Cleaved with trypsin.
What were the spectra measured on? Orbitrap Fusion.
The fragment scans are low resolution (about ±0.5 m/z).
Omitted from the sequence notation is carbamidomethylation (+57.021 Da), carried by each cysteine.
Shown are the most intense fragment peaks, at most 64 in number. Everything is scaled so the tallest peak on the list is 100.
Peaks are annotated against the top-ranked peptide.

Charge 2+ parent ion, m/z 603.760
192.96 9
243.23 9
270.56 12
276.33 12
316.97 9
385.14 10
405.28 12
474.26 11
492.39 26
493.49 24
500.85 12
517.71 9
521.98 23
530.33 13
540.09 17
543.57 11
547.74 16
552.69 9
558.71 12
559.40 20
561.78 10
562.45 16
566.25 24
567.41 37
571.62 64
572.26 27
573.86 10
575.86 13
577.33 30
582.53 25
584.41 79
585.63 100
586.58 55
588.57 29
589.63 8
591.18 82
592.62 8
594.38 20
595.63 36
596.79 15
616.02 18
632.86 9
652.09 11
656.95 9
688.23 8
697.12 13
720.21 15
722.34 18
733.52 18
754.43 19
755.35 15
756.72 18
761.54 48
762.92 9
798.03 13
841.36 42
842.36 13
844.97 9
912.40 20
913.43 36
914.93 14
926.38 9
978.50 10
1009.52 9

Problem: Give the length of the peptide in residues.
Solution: 10 residues.

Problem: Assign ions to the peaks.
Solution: y2 = 276.33 | y3 = 405.28 | y4 = 492.39 | y5 = 591.18 | y6 = 754.43 | y7 = 841.36 | y8 = 912.40 | y9^2 = 530.33 | b5 = 616.02 | p-NH3^2 = 595.63 | y7 iso1 = 842.36

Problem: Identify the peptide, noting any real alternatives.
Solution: M[Oxidation]M[Oxidation]ASYVSETR
Estimated confidence: firm
Alternative assignments: none

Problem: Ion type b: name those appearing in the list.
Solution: b5.

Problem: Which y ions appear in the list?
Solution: y2, y3, y4, y5, y6, y7, y8 and y9.

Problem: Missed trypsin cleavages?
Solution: Missed cleavages: none.